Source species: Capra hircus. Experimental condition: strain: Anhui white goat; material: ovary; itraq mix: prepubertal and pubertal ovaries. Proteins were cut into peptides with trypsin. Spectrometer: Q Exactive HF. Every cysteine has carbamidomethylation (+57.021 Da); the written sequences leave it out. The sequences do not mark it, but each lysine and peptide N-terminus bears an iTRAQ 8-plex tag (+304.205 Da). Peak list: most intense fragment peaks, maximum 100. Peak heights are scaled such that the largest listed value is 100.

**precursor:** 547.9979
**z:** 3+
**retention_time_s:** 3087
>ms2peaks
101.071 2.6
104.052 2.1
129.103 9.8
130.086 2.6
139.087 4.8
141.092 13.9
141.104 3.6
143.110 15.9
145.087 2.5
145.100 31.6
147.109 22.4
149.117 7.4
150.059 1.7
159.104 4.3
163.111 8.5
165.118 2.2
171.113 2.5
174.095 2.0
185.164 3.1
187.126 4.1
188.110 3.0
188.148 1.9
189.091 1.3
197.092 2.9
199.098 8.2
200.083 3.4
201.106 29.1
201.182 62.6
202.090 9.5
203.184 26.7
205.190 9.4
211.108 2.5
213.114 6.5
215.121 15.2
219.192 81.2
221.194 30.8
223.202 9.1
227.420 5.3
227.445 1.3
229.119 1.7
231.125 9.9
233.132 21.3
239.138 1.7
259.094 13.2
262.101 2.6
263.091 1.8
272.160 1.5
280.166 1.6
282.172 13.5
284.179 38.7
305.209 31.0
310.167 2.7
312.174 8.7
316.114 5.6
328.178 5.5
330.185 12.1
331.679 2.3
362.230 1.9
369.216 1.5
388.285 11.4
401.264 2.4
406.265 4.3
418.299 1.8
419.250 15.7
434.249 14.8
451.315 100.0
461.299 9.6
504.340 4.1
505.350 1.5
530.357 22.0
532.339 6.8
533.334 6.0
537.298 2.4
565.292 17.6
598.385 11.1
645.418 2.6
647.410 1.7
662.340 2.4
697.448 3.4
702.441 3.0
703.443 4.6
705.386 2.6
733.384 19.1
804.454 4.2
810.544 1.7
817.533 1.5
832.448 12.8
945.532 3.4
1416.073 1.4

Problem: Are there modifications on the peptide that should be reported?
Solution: No, there is none to report.

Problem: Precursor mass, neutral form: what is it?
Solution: (m/z − 1.00728) × 3 = 1640.972 Da.

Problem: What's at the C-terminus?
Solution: K = lysine.

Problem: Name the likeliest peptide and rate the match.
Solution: {"EMPAVLVFK": 0.99}

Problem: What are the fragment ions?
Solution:
immonium M	104.052
cleaved tag	305.209
a1	406.265
b1	434.249
y1	451.315
a2	537.298
b2	565.292
y2	598.385
b3	662.340
y3	697.448
a4	705.386
b4	733.384
a5	804.454
y4	810.544
b5	832.448
b6	945.532